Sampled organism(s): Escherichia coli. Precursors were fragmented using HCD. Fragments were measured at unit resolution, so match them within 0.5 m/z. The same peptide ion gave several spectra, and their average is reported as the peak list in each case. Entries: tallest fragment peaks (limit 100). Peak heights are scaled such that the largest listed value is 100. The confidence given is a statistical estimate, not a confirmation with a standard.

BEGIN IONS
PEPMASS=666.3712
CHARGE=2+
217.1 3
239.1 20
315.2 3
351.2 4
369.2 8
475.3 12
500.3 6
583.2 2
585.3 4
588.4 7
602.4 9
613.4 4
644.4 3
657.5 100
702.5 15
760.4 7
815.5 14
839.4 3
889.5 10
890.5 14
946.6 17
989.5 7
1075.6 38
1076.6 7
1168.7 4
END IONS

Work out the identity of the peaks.
475.3 y4
588.4 y5 +L
702.5 y6 +N
815.5 y7 +L
946.6 y8 +M
1075.6 y9 +E
239.1 b2-H2O
369.2 b3-NH3
500.3 b4-NH3
613.4 b5-NH3
839.4 b7-H2O
1168.7 b10-NH3
602.4 y10++ or a5
657.5 precursor-H2O++
1076.6 y9 isotope

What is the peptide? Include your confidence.
QKEMLNLSLQK [confident, 99%]

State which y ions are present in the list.
y4, y5, y6, y7, y8 and y9.

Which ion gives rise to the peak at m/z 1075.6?
m/z 1075.6 = y9; the last 9 residues (EMLNLSLQK), charge 1+.

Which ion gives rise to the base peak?
The peak at m/z 657.5 belongs to precursor-H2O++, i.e. the whole peptide after loss of water.